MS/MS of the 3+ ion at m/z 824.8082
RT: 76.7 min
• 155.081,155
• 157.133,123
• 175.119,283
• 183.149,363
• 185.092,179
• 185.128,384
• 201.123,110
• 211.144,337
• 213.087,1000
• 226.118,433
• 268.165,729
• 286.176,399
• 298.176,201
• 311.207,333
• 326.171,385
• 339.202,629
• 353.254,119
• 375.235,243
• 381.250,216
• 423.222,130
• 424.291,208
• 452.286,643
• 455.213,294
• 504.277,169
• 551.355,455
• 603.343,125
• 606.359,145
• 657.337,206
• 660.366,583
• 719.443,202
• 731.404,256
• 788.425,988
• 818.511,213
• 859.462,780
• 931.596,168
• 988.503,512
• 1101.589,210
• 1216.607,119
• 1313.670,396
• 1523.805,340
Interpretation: IATIPGAILVPLPDIEAGAGVETVR
P(correct): 0.99
Other possibilities: none
Precursor mass error: +1.1 ppm
Cleavages seen: 15 of 24
Neutral mass: 2471.403 Da
Order taken from the database: I1-A2, I4-V10, P11-L12, T23-V24
Peak assignments: int PG 155.081 | a2+ 157.133 | y1+ 175.119 | int IP-CO 183.149 | int PD-CO 185.092 | b2+ 185.128 | int TV 201.123 | int IP 211.144 | int PD 213.087 | int PGA 226.118 | b3-H2O+ 268.165 | b3+ 286.176 | int LPD 326.171 | int IPGA 339.202 | y3+ 375.235 | b4-H2O+ 381.250 | int PLPD 423.222 | int PGAIL 452.286 | int PDIE 455.213 | y4+ 504.277 | int PGAILV 551.355 | y5+ 603.343 | b7-H2O+ 606.359 | y13++ 657.337 | y6+ 660.366 | b8-H2O+ 719.443 | y7+ 731.404 | y8+ 788.425 | y9+ 859.462 | b10-H2O+ 931.596 | y10+ 988.503 | y11+ 1101.589 | y12+ 1216.607 | y13+ 1313.670 | y15+ 1523.805

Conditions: Species: Synechococcus elongatus PCC 7942 = FACHB-805. The digesting enzyme was trypsin. Spectra were acquired on Q Exactive.